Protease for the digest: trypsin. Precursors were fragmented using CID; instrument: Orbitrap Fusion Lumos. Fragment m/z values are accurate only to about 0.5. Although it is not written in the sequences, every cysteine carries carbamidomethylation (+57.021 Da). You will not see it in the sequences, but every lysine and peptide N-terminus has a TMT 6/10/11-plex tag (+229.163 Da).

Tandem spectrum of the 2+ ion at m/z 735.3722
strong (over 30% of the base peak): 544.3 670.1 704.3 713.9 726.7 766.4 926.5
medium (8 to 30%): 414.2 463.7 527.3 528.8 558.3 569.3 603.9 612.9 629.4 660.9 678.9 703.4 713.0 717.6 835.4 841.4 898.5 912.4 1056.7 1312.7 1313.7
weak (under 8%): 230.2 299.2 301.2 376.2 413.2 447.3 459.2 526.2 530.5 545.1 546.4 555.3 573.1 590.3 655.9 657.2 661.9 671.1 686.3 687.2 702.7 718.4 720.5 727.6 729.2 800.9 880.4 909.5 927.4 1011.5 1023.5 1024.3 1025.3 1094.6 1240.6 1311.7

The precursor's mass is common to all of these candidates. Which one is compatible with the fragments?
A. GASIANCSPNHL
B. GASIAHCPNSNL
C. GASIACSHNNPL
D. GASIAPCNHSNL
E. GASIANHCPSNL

Choose B, GASIAHCPNSNL. Per candidate, the matched b and y ions number 7 for A, 15 for B, 6 for C, 9 for D and 11 for E.

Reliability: almost certain, 99%
Explained peaks: 447.3 y4; 463.7 b7^2+; 526.2 y5-H2O; 527.3 y5-NH3; 530.5 a4; 544.3 y5; 545.1 y5 M+1; 558.3 b4; 569.3 b9^2+; 603.9 b10-H2O^2+; 612.9 b10^2+; 629.4 b5; 670.1 b11^2+; 686.3 y6-H2O; 687.2 y6-NH3; 704.3 y6; 726.7 parent-H2O^2+; 766.4 b6; 841.4 y7; 898.5 a7; 909.5 b7-NH3; 912.4 y8; 926.5 b7; 927.4 b7 M+1; 1023.5 b8; 1094.6 y10-H2O